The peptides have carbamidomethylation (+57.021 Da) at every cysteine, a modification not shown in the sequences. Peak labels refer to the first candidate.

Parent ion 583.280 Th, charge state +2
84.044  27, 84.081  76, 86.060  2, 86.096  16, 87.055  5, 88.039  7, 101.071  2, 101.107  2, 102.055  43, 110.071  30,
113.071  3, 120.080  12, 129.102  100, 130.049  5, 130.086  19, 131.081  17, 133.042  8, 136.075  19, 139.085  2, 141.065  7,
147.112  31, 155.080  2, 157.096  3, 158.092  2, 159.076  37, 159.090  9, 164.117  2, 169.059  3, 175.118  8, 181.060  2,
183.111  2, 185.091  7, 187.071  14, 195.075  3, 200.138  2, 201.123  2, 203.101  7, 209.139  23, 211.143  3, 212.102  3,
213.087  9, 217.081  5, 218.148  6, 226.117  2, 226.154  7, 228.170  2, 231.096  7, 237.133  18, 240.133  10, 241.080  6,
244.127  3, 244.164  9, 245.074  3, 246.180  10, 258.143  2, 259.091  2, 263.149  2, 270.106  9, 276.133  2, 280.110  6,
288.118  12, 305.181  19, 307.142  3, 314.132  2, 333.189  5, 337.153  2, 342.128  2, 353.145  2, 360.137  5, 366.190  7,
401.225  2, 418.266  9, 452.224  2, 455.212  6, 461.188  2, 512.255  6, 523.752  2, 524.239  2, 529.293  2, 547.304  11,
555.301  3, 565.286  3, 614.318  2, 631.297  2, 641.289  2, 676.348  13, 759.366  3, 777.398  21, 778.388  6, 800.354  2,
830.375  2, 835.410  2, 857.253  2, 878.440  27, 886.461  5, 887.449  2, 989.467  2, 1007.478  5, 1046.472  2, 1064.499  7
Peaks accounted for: {"147.112": "y(1) +K", "218.148": "y(2) +A", "305.181": "y(3) +S", "418.266": "y(4) +L", "547.304": "y(5) +E", "676.348": "y(6) +E", "777.398": "y(7) +T", "878.440": "y(8) +T", "1007.478": "y(9) +E", "1064.499": "y(10) +G", "159.076": "b(2) +TG", "288.118": "b(3) +E", "129.102": "y(1)-H2O", "130.086": "y(1)-NH3", "200.138": "y(2)-H2O", "201.123": "y(2)-NH3", "529.293": "y(5)-H2O", "989.467": "y(9)-H2O", "523.752": "y(10)-H2O^2+", "524.239": "y(10)-NH3^2+", "141.065": "b(2)-H2O", "270.106": "b(3)-H2O", "131.081": "a(2)", "342.128": "TEE-H2O internal", "360.137": "TEE internal", "461.188": "ETTE internal", "84.044": "immonium E-H2O", "84.081": "immonium K-NH3", "86.096": "immonium L/I", "101.107": "immonium K", "102.055": "immonium E"}
Interpretation: TGETTEELSAK - near certain, 99%
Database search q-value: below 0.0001
Organism: Mytilus edulis
Observed mass: 1164.545 Da
Order taken from the database: none

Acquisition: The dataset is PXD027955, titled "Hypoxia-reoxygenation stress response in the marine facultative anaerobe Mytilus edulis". The analysed material came from Mytilus edulis. Recorded for this sample: material: digestive gland mitochondria; extract: phosphoprotein enrichment; treatment: normoxic control. Cleavage enzyme: trypsin. Source instrument: Q Exactive.